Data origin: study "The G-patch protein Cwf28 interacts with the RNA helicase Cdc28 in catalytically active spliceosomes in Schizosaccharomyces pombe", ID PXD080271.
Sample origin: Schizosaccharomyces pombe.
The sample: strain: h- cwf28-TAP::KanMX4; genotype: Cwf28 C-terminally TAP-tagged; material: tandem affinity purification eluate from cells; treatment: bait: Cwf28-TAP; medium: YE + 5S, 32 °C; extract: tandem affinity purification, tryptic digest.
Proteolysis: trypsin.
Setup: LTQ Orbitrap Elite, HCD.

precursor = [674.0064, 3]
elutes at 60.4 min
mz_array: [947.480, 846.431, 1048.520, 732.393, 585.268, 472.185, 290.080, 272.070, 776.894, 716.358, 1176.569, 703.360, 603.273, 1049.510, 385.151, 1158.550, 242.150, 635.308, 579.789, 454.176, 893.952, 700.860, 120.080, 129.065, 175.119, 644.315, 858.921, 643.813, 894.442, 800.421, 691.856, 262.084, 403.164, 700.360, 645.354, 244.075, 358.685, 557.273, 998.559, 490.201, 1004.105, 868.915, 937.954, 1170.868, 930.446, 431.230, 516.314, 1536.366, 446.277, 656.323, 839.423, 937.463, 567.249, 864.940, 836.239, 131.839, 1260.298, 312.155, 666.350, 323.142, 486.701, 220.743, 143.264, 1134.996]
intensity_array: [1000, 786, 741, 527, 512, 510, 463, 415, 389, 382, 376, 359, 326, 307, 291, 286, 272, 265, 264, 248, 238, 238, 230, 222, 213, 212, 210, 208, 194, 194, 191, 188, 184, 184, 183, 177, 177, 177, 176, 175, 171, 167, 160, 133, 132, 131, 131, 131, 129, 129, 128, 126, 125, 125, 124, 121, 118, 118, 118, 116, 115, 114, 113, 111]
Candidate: EC[Carbamidomethyl]LSILQQTTNSEDLIR (prob. 99%)
Modifications: carbamidomethylation on C2
Calculated monoisotopic mass: 2018.9943 Da
Mass error: +1.5 ppm
Share of listed intensity explained: 59%
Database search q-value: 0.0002
Protein: Elongator complex protein 1 (elp1, O59704)
Residues: 974-990
Organism: Schizosaccharomyces pombe
Measured neutral mass: 2018.997 Da
What each peak is:
175.119  y(1)
242.150  internal LQ
262.084  a(2)
272.070  b(2)-H2O
290.080  b(2)
385.151  b(3)-H2O
403.164  b(3)
472.185  b(4)-H2O
490.201  b(4)
516.314  y(4)
579.789  y(10)-H2O^2
585.268  b(5)-H2O
603.273  b(5)
643.813  y(11)-H2O^2
644.315  y(11)-NH3^2
645.354  y(5)
700.360  y(12)-H2O^2
700.860  y(12)-NH3^2
716.358  b(6)
732.393  y(6)
800.421  y(14)-H2O^2
846.431  y(7)
930.446  y(8)-NH3
937.463  y(16)-NH3^2
947.480  y(8)
1048.520  y(9)
1176.569  y(10)